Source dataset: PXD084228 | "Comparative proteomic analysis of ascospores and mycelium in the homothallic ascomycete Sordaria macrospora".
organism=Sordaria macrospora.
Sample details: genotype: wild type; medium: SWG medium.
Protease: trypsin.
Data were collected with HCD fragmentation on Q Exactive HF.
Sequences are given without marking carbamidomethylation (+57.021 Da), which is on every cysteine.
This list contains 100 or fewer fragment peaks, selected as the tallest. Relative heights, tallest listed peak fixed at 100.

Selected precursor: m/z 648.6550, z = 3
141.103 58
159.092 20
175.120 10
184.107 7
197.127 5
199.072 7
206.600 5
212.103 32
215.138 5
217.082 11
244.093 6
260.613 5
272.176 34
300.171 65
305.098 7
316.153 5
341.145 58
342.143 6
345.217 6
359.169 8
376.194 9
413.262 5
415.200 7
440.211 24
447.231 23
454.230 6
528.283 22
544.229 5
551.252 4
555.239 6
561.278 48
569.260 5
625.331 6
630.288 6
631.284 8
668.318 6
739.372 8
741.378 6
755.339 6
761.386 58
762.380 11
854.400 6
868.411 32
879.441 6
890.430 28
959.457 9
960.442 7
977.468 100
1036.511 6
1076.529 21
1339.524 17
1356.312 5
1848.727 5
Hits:
- IWLDPNEVSEISNANSR | 99%
Mods: none
Molecular formula: C83H130N24O30
Theoretical neutral mass: 1942.9385 Da
Error: +2.4 ppm
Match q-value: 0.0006
Source protein: Ribosomal protein L19 (SMACR_12706, A0A8S8ZZE1)
Protein positions: 22-38
Organism: Sordaria macrospora
Fragment ions:
mz,ion
175.120,y1
376.194,y3
447.231,y4
561.278,y5
761.386,y7
890.430,y8
977.468,y9
1076.529,y10
300.171,b2
413.262,b3
528.283,b4
625.331,b5
739.372,b6
868.411,b7
359.169,y3-NH3
630.288,y6-H2O
631.284,y6-NH3
959.457,y9-H2O
960.442,y9-NH3
1036.511,b9-H2O
272.176,a2
184.107,internal PN-CO
199.072,internal SE-H2O
212.103,internal PN
217.082,internal SE
244.093,internal NE
316.153,internal EVS
341.145,internal PNE
415.200,internal WLD
440.211,internal LDPN
159.092,W immonium